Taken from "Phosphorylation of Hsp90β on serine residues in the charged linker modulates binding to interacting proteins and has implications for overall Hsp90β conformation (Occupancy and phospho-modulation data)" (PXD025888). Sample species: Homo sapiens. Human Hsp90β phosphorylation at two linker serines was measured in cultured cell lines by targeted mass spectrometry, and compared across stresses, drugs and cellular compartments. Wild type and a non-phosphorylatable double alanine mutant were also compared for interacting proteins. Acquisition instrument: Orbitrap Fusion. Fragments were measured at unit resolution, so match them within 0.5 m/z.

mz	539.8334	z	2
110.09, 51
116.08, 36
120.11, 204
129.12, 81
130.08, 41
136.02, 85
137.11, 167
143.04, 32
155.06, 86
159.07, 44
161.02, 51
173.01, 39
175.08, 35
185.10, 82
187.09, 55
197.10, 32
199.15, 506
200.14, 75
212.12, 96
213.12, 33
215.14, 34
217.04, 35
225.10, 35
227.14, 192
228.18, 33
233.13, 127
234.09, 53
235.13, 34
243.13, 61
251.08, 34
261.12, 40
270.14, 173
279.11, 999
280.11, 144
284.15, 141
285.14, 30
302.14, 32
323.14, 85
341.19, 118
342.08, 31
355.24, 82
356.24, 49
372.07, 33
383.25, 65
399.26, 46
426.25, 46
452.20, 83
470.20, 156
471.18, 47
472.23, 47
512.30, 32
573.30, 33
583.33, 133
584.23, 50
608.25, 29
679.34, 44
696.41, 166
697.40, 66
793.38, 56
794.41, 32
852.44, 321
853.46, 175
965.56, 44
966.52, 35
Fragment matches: 155.06 -> y1 +K[Label:13C(6)15N(2)] | 212.12 -> y2 +G | 341.19 -> y3 +E | 470.20 -> y4 +E | 583.33 -> y5 +I | 696.41 -> y6 +I | 852.44 -> y8 +GV | 965.56 -> y9 +L | 227.14 -> b2 +LL | 284.15 -> b3 +G | 383.25 -> b4 +V | 137.11 -> y1-H2O | 323.14 -> y3-H2O | 452.20 -> y4-H2O | 679.34 -> y6-NH3 | 199.15 -> a2 | 355.24 -> a4 | 471.18 -> y4 13C | 584.23 -> y5 13C | 697.40 -> y6 13C | 853.46 -> y8 13C
Peptide matches: {"LLGVIIEEGK[Label:13C(6)15N(2)]": "secure"}
Modified residues: a heavy SILAC label on K10
Calculated mass: 1077.6525 Da
Precursor error: -0.2 ppm
Backbone bonds with an ion: 9 of 9
Stretches of unproven order: none